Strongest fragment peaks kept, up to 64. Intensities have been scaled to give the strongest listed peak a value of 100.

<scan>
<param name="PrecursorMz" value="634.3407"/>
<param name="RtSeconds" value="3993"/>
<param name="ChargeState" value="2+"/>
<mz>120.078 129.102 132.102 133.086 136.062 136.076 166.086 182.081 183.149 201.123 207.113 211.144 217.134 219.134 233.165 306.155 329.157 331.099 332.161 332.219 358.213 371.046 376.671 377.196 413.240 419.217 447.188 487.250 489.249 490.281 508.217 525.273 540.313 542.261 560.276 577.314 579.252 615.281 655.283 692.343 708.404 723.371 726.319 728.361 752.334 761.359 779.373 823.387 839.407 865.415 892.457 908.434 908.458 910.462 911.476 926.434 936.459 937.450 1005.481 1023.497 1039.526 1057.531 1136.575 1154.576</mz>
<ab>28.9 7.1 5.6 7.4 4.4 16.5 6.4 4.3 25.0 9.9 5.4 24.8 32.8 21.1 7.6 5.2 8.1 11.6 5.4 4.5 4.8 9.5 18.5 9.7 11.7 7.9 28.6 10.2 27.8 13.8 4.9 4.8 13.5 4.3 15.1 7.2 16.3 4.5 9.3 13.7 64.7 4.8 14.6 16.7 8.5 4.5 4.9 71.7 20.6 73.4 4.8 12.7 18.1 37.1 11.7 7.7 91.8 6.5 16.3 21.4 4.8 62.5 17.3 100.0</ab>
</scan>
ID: LPFSDPAHALSL (secure, 99%)
Precursor error: +4.7 ppm; Explained intensity: 59%; Protein match: Kelch-like protein 21 (KLHL21, Q9UJP4); Observed mass: 1266.667 Da
Fragment ions:
- 132.102: y1
- 219.134: y2
- 332.219: y3
- 540.313: y5
- 708.404: y7
- 910.462: y9
- 1057.531: y10
- 1154.576: y11
- 211.144: b2
- 358.213: b3
- 560.276: b5
- 728.361: b7
- 865.415: b8
- 936.459: b9
- 525.273: b10++
- 1136.575: b11
- 201.123: y2-H2O
- 892.457: y9-H2O
- 1039.526: y10-H2O
- 542.261: b5-H2O
- 183.149: a2
- 908.458: a9
- 306.155: int(PAH)
- 332.161: int(PFS)
- 377.196: int(PAHA)
- 447.188: int(PFSD)
- 490.281: int(PAHAL)
- 615.281: int(PFSDPA)

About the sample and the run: The sample originates from Homo sapiens. The sample: strain: C1R.B*35:01; material: B-lymphoblastoid cells; genotype: transfected with HLA-B*35:01; treatment: uninfected; extract: HLA class I peptides immunopurified with W6/32 antibody; fraction: pool 2. No enzymatic digestion preceded the measurement of these peptides. The spectra were recorded on Q Exactive.